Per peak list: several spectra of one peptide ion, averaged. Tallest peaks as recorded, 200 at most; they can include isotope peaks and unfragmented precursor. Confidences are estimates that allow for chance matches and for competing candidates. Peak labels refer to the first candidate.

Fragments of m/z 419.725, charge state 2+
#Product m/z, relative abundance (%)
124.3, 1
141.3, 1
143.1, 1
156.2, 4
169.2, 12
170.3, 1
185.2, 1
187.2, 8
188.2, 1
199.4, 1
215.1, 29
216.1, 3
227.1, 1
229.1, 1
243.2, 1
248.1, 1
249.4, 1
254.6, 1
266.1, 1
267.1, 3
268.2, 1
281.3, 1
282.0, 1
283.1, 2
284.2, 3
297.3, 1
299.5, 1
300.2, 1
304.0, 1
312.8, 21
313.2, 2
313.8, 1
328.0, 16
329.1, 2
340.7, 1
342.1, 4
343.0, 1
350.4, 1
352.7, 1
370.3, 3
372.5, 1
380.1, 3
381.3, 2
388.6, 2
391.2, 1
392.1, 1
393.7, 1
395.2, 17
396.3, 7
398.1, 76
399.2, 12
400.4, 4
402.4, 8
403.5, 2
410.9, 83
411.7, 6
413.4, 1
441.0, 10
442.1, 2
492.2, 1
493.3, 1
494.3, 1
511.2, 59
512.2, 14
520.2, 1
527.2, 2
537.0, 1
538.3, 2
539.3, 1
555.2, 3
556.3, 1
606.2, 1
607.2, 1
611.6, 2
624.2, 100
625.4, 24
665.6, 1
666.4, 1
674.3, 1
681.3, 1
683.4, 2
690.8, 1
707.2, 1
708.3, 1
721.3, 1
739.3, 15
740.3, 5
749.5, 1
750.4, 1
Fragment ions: 156.2 = y1, 284.2 = y2, 398.1 = y3, 511.2 = y4, 624.2 = y5, 312.8 = y5^2+, 739.3 = y6, 370.3 = y6^2+, 215.1 = b2, 328.0 = b3, 441.0 = b4, 555.2 = b5, 267.1 = y2-17, 380.1 = y3-18, 187.2 = a2, 410.9 = parent-18^2+, 399.2 = y3 isotope, 442.1 = b4 isotope, 512.2 = y4 isotope, 556.3 = b5 isotope, 740.3 = y6 isotope
Proposed sequence: VDLLNQH - 0.99
Mods: none
Calculated monoisotopic mass: 837.4345 Da
Explained intensity: 76%
Taxon: Escherichia coli
Order not shown by the fragments: none

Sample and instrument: Sampled organism(s): Escherichia coli. The peptide ions were fragmented by CID. MS2 resolution: low (0.5 m/z tolerance).